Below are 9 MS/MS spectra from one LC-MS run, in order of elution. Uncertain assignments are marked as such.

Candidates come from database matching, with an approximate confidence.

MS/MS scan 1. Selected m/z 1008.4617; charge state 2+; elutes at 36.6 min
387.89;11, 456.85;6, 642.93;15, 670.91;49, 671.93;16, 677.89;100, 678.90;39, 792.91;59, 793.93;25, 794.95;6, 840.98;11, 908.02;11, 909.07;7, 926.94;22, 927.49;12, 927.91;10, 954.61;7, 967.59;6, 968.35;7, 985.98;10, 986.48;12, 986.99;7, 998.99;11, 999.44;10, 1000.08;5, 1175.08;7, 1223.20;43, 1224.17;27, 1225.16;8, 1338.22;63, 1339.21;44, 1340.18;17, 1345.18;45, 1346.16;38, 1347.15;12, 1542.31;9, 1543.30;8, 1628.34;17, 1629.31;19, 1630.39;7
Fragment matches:
677.89	y6
792.91	y7 +D
908.02	y8 +D
1175.08	y11 +PP[+15.9949]G
1345.18	y13 +P[+15.9949]G
1628.34	y16 +PGE
387.89	b2 +[+229.1629]-GT
670.91	b5 +PGE
840.98	b7 +P[+15.9949]G
1223.20	b11
1338.22	b12 +D
1542.31	b14 +GF
642.93	a5
998.99	parent-H2O^2
671.93	b5 13C
678.90	y6 13C
793.93	y7 13C
909.07	y8 13C
1224.17	b11 13C
1339.21	b12 13C
1346.16	y13 13C
1543.30	b14 13C
1629.31	y16 13C
Putative peptide: [+229.1629]-GTPGEP[+15.9949]GPP[+15.9949]GDDGFP[+15.9949]GER
ID confidence: 30%
Competing matches: [+229.1629]-GTPGEP[+15.9949]GP[+15.9949]PGDDGFP[+15.9949]GER 5%

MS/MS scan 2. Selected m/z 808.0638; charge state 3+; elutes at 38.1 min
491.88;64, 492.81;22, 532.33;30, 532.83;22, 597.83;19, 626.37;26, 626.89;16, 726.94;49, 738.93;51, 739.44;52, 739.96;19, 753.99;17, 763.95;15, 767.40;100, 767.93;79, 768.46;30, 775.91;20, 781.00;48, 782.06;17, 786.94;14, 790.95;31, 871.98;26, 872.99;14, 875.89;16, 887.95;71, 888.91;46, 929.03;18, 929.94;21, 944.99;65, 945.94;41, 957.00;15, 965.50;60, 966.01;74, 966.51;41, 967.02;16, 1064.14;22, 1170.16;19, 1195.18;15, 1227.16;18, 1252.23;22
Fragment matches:
491.88	y4
790.95	y7 +P[+15.9949]GE
887.95	y8 +P
944.99	y9 +G
1170.16	y11 +PQ
1227.16	y12 +G
781.00	b6
1064.14	b9 +PGE
532.33	b9^2
1195.18	b10 +M
597.83	b10^2
1252.23	b11 +G
626.37	b11^2
739.44	b13^2 +PQ
767.40	b14^2 +G
966.01	b18^2
492.81	y4 13C
782.06	b6 13C
888.91	y8 13C
945.94	y9 13C
Putative peptide: [+229.1629]-RGPP[+15.9949]GAPGEMGPQGPP[+15.9949]GEP[+15.9949]GFR
ID confidence: 25%
Competing matches: [+229.1629]-RGPPGAP[+15.9949]GEMGPQGPP[+15.9949]GEP[+15.9949]GFR 10%

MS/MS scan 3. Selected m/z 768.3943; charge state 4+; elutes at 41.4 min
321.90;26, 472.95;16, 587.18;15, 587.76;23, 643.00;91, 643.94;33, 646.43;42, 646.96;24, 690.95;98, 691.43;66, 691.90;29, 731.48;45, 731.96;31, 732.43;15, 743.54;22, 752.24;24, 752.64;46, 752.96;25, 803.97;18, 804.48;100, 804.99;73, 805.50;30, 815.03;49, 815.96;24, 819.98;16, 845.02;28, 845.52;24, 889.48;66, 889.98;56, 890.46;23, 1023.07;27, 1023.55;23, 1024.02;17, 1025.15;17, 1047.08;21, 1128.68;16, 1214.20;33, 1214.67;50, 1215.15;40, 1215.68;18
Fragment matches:
646.96	y11^2
731.96	y13^2 +P[+15.9949]G
845.52	y16^2 +P[+15.9949]GG
1214.20	y23^2
691.43	b9^2
804.99	b12^2 +P[+15.9949]GG
889.98	b14^2 +P[+15.9949]G
1023.55	b17^2 +PP[+15.9949]G
1128.68	b19^2 +PI
731.48	a3
Putative peptide: [+229.1629]-K[+229.1629]GDTGEDGYP[+15.9949]GGP[+15.9949]GPP[+15.9949]GPIGDP[+15.9949]GPK[+229.1629]
ID confidence: 35%

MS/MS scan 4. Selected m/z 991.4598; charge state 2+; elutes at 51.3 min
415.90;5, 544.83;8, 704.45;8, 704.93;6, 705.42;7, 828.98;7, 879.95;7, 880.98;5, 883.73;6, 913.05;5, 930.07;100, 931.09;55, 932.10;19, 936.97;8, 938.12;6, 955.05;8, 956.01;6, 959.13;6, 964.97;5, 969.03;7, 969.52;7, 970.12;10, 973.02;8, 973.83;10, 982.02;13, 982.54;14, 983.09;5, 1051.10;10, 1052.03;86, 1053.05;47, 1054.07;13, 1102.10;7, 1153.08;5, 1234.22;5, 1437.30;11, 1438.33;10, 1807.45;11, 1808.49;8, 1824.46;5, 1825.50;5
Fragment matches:
828.98	y9
930.07	y10 +T
1102.10	y12 +GN[+0.9840]
1437.30	y15 +GFM
415.90	b2 +[+229.1629]-GE
544.83	b3 +Q[+0.9840]
879.95	b6 +GFM
936.97	b7 +G
1052.03	b8 +N[+0.9840]
1153.08	b9 +T
1807.45	b17
913.05	y10-NH3
982.02	parent-H2O^2
880.98	b6 13C
931.09	y10 13C
938.12	b7 13C
1053.05	b8 13C
1438.33	y15 13C
1808.49	b17 13C
Putative peptide: [+229.1629]-GEQ[+0.9840]GFMGN[+0.9840]TGPTGAVGDR
ID confidence: 35%

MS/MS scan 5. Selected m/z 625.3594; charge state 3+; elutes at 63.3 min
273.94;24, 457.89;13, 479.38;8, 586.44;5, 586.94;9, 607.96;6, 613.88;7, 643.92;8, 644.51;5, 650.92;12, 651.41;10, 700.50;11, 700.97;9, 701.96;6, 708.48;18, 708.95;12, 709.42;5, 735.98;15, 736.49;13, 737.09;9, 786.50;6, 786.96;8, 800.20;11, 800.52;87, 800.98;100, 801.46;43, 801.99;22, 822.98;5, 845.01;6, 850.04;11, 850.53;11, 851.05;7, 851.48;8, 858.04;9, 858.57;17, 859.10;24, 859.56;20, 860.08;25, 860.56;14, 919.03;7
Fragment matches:
273.94	y2 +VR
643.92	y9^2
708.48	y10^2 +E
457.89	b2 +[+229.1629]-LD
650.92	b7^2
700.97	b8^2 +V
735.98	b9^2 +A
800.98	b10^2 +E
850.53	b11^2 +V
586.94	b3 or b6^2
Putative peptide: [+229.1629]-LDEVK[+229.1629]EQ[+0.9840]VAEVR
ID confidence: 85%
Error: +0.1 ppm
Share of listed intensity explained: 34%
Bonds covered: 7 of 11
Protein's organism: Homo sapiens
Order not shown by the fragments: L1-D2, V4-Q7

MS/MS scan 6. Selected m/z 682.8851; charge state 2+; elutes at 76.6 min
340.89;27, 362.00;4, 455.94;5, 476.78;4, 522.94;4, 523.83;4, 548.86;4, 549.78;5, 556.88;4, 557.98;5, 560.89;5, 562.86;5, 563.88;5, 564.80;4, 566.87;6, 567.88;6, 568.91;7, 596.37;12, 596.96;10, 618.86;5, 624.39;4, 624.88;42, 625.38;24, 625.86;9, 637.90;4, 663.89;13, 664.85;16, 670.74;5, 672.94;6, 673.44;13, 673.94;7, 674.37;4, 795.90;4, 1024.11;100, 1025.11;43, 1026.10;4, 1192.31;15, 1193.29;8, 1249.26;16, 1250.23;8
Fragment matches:
340.89	y4
795.90	y9
455.94	b2 +[+229.1629]-LL
1024.11	b8
1192.31	b10 +PA
1249.26	b11 +G
624.88	y7-NH3
673.44	parent-H2O^2
1025.11	b8 13C
1193.29	b10 13C
1250.23	b11 13C
Putative peptide: [+229.1629]-LLLGPN[+0.9840]DAPAGP
ID confidence: 40%

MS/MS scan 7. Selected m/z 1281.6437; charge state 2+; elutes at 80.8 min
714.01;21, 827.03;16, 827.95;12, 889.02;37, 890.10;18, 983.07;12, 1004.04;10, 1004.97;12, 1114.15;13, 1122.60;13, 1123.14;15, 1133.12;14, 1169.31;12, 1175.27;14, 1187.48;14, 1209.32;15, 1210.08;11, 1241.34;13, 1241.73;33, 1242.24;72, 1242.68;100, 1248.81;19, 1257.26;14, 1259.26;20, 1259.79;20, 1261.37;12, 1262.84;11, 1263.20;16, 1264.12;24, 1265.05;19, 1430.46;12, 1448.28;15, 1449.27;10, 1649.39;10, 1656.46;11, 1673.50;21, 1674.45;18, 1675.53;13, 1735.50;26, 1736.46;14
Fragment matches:
889.02	y8
1004.04	y9 +N[+0.9840]
1133.12	y10 +E
1448.28	y12 +WE
1735.50	y15 +SSL
714.01	b4
827.03	b5 +L
1114.15	b8 +SSL
1673.50	b12
1656.46	b12-NH3
890.10	y8 13C
1449.27	y12 13C
1674.45	b12 13C
1736.46	y15 13C
Putative peptide: [+229.1629]-VQEQLSSLWEEN[+0.9840]QALATQ[+0.9840]TR
ID confidence: 25%
Competing matches: [+229.1629]-VQEQLSSLWEEN[+0.9840]Q[+0.9840]ALATQTR 20%

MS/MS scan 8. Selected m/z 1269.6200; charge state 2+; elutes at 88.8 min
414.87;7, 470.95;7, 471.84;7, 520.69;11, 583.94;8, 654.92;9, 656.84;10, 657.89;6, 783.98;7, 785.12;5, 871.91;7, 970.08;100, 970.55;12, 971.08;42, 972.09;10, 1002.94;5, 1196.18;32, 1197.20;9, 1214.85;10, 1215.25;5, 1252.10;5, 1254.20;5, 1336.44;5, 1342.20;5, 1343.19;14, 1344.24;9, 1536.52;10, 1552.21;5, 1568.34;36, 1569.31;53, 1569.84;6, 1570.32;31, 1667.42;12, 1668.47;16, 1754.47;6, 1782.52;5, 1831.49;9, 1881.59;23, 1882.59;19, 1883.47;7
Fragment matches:
414.87	y4
656.84	y7 +GQG
1342.20	y13
1568.34	y15 +PE
1754.47	y17 +GE
470.95	b3 +[+229.1629]-VAA
583.94	b4 +L
783.98	b6 +AE
970.08	b8 +GE
1196.18	b10 +PE
1536.52	b13 +GPW
1667.42	b14 +M
1782.52	b15 +D
1881.59	b16 +V
657.89	y7 13C
1197.20	b10 13C
1882.59	b16 13C
Putative peptide: [+229.1629]-VAALAEGEPEGPWMDVGQGPGLE
ID confidence: 99%
Error: -2.2 ppm
Share of listed intensity explained: 51%
Bonds covered: 10 of 22
Protein's organism: Homo sapiens
Order not shown by the fragments: V1-A3, A5-E6, G7-E8, P9-E10, G11-W13, G17-G19, P20-E23

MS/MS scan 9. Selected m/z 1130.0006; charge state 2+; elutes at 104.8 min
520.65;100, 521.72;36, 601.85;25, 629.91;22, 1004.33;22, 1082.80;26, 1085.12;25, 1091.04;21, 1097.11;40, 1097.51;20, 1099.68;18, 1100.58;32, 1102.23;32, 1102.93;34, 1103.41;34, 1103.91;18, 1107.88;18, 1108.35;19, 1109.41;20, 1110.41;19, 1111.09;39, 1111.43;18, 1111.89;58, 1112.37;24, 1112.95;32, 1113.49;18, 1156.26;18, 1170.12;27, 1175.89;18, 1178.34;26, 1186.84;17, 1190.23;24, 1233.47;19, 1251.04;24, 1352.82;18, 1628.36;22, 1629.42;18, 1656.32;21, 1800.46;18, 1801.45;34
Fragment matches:
601.85	y4
1004.33	y8
1091.04	y9 +S
1190.23	y10 +V
1628.36	y13 +C[+57.0215]FM
1800.46	y15 +GD
629.91	b4
1656.32	b13
1629.42	y13 13C
Putative peptide: [+229.1629]-IDGDC[+57.0215]FMVSSEADTYYR as its M+1 isotope
ID confidence: 55%

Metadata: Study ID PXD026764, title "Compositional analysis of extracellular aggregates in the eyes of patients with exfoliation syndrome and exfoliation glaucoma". The sample is from Homo sapiens. Sample conditions: material: lens capsule; fraction: 17% acetonitrile elution step. The protease used was trypsin. MS2 spectra: CID, acquired on Orbitrap Fusion. Fragment masses are of low resolution, good to about 0.5 m/z.